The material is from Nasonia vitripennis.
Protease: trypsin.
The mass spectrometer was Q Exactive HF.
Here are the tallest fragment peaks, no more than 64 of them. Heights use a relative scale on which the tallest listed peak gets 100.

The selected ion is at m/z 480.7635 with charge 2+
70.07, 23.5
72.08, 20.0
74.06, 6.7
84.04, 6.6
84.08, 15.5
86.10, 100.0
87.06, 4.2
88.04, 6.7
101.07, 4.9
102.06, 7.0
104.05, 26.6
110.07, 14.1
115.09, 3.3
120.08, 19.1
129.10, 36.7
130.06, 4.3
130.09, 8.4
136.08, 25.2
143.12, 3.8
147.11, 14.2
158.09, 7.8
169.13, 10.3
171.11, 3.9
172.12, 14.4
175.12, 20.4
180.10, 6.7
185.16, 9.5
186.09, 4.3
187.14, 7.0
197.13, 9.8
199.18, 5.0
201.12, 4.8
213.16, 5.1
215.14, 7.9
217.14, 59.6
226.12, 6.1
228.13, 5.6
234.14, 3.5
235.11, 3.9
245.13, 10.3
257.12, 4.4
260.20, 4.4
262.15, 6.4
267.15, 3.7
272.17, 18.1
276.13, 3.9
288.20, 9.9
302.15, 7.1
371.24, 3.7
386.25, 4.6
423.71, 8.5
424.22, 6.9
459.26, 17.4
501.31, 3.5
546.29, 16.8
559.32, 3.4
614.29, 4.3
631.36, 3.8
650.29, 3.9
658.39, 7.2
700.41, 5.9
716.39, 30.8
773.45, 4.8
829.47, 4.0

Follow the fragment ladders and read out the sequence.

The neutral mass is 959.512 Da for the 2+ precursor at m/z 480.7635.

y fragments, read from the C-terminus, starting with one water and one proton (19.018):
y1 147.11: +128.09 = K
y2 234.14: +87.03 = S
y4 459.26: +225.12 = possibly P + Q (order not shown)
y5 546.29: +87.03 = S
y7 716.39: +170.10 = possibly A + V, or G + L/I (order not shown)
y8 829.47: +113.08 = L/I
Delta mass, final y ion to intact peptide (MH+): 131.05 = M

The b series goes from the N-terminus, and its starting value is a proton (1.007):
b2 245.13: +244.12 = possibly F + P, or L/I + M (order not shown)
b3 302.15: +57.02 = G

b 302.15 plus y 546.29 differs from the neutral mass plus two protons by 113.09 = L/I

That gives MLGLS[225.12]SK; these steps do not settle the rest. Each L may be isoleucine.

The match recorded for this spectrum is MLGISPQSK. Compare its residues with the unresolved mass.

225.12 Da is PQ, whose residues add up to 225.111.
The whole peptide comes to 959.511 Da, against 959.512 measured.

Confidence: high
Marked peaks:
imm. L/I: 86.10
a2: 217.14
y1-18: 129.10
y7: 716.39
imm. M: 104.05
imm. P: 70.07
y4: 459.26
y5: 546.29
imm. K-17: 84.08
y1: 147.11
b2: 245.13
y1-17: 130.09
b3: 302.15
imm. Q-17: 84.04
PQ internal: 226.12
imm. Q: 101.07
IS internal: 201.12
y8: 829.47
LG internal: 171.11
LG-28 internal: 143.12
y2: 234.14